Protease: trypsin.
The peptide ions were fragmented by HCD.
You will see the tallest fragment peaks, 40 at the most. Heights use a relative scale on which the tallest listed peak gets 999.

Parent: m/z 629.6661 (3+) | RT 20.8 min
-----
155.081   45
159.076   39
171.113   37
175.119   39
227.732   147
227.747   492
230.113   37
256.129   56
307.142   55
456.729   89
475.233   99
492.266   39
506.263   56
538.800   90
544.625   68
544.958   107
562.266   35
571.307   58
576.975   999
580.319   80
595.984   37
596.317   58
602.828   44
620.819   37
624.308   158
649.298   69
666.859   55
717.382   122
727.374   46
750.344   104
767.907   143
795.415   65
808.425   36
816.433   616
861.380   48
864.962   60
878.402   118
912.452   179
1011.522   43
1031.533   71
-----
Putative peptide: no reliable match